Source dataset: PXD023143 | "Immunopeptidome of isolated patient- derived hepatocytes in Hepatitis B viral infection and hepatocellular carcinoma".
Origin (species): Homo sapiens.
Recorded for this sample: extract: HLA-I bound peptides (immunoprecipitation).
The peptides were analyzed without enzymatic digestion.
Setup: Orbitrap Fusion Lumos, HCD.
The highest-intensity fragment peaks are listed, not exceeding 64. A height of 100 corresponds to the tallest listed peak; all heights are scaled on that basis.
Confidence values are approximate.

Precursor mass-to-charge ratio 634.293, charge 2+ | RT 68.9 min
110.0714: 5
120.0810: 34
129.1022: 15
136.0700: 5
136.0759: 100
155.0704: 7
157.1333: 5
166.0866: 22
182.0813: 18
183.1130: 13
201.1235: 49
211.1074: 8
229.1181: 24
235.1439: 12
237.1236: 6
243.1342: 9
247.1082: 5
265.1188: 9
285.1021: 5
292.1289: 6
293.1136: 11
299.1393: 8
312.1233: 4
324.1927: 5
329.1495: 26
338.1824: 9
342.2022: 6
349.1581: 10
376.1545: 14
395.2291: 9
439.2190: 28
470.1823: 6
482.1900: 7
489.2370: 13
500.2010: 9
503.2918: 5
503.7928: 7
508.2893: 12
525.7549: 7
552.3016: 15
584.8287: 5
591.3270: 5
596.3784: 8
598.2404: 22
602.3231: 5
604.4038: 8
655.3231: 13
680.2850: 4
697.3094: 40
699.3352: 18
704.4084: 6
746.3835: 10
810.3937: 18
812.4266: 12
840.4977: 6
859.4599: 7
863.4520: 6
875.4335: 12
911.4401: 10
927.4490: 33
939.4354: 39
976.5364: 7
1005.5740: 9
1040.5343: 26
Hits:
1. M[+15.9949]HNAQVLEYF (99%)
Mods: oxidation on M1; Matched intensity: 39%; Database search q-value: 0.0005; Protein match: Flavin-containing monooxygenase 5 (FMO5, P49326); Position in protein: 83-92; Protein's organism: Homo sapiens; Precursor neutral mass: 1266.571 Da; Order not shown by the fragments: M1-H2, N3-A4
Labelled peaks:
m/z 110.07: Imm-H
m/z 120.08: Imm-F
m/z 136.08: Imm-Y
m/z 166.09: y1
m/z 285.10: b2
m/z 329.15: y2
m/z 349.16: b6++
m/z 470.18: b4
m/z 598.24: b5
m/z 680.29: b6-NH3
m/z 697.31: b6
m/z 810.39: b7
m/z 875.43: b8-CH4SO
m/z 911.44: a8
m/z 939.44: b8
Likely also present: EVIDLM[+15.9949]IKEY (2+), giving y1 182.08, b2 229.12, b3 342.20, y3 439.22, y4 552.30, y5 699.34, y6 812.43, y7 927.45, y8 1040.53